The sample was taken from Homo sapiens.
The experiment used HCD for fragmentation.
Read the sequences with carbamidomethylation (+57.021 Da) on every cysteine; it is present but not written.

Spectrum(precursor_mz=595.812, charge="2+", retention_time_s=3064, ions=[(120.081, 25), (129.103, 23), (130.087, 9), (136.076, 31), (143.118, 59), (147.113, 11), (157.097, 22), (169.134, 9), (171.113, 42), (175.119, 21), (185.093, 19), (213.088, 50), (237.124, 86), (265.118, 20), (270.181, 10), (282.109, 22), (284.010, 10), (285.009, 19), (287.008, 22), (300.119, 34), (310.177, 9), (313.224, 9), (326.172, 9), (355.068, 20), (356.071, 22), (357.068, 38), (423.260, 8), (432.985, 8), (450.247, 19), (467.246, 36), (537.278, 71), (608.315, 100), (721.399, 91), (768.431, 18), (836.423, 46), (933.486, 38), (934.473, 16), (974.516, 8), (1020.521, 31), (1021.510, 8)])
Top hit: AVSPDLASFQR [very high, 99%]
Mods: none; Chemical formula: C52H83N15O17; Calculated mass: 1189.6091 Da; Share of listed intensity explained: 64%; Cleavages seen: 8 of 10; Protein: Phenylethanolamine N-methyltransferase (PNMT, P11086); Protein's organism: Homo sapiens; Measured neutral mass: 1189.609 Da; Order taken from the database: A1-V2, F9-Q10
Peaks accounted for: 120.08 = imm. F, 143.12 = a2, 157.10 = internal-SP-CO, 171.11 = b2, 175.12 = y1, 185.09 = internal-SP, 213.09 = internal-PD, 282.11 = internal-SPD-H2O, 300.12 = internal-SPD, 326.17 = internal-PDL, 450.25 = y3, 467.25 = y8^2, 537.28 = y4, 608.32 = y5, 721.40 = y6, 836.42 = y7, 933.49 = y8, 1020.52 = y9